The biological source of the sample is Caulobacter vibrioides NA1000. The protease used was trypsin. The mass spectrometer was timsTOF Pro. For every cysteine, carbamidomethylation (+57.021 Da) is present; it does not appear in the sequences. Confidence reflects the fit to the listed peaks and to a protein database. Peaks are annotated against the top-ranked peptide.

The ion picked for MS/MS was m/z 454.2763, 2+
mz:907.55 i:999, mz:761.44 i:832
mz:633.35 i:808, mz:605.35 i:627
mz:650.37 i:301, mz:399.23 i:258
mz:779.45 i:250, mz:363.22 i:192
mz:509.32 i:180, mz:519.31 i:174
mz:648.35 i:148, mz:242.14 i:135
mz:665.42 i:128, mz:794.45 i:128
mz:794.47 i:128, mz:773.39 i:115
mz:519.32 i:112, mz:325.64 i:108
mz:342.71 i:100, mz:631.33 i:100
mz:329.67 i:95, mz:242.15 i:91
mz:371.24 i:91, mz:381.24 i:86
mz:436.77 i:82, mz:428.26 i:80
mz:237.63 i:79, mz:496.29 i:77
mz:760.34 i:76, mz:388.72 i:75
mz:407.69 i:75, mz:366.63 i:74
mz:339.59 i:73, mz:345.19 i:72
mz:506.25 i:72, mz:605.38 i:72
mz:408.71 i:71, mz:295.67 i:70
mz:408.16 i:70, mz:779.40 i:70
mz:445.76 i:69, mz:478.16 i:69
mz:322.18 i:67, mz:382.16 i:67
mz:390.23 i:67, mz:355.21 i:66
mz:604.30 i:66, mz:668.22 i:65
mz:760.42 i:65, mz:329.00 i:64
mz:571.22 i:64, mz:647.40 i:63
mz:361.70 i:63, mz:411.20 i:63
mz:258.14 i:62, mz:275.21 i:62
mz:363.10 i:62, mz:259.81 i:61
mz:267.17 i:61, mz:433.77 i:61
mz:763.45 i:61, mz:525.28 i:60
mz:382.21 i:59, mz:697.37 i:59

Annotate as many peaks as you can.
{"275.21": "y2 +KK", "509.32": "y4 +PH", "665.42": "y5 +R", "794.47": "y6 +E", "399.23": "b3 +IER", "496.29": "b4 +P", "633.35": "b5 +H", "761.44": "b6 +K", "388.72": "y6-H2O++", "382.21": "b3-NH3", "371.24": "a3", "605.35": "a5", "445.76": "precursor-NH3++", "907.55": "precursor"}

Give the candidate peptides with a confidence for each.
{"IERPHKK": 0.99}

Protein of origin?
Small ribosomal subunit protein uS3 (rpsC, B8H4E0), residues 57 to 63.